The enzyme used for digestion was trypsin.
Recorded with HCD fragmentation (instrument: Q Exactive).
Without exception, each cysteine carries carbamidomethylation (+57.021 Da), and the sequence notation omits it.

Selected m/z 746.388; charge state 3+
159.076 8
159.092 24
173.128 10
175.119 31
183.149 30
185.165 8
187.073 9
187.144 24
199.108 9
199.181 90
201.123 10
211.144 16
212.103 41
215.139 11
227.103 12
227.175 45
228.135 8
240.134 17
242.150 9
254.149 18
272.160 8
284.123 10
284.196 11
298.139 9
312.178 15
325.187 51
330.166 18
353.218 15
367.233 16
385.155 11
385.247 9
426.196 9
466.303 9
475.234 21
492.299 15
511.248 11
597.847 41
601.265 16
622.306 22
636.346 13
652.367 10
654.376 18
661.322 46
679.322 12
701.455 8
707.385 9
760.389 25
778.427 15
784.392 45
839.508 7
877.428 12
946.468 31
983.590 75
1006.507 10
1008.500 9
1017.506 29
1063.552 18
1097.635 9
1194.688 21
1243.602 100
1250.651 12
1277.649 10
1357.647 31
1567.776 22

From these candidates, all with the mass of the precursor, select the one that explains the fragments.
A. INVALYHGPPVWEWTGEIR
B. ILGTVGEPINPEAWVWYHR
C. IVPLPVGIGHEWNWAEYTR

The answer is B. A count of matched b and y ions gives 2 for A, 16 for B and 3 for C.

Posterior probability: 99%
Peak labels:
y1	175.119
y2	312.178
y4	661.322
y5	760.389
y6	946.468
y7	1017.506
y9	1243.602
y9^2	622.306
y10	1357.647
y10^2	679.322
y12	1567.776
y12^2	784.392
y14^2	877.428
b2	227.175
b3	284.196
b4	385.247
b4-H2O	367.233
b5-H2O	466.303
b7-H2O	652.367
a2	199.181
int(GT)	159.076
int(TV-CO)	173.128
int(PI-CO)	183.149
int(GE)	187.073
int(EP-CO)	199.108
int(TV)	201.123
int(PI)	211.144
int(NP)	212.103
int(EP)	227.103
int(IN)	228.135
int(LGT-H2O)	254.149
int(LGT)	272.160
int(GEP)	284.123
int(PEA)	298.139
int(PIN)	325.187
W immonium	159.092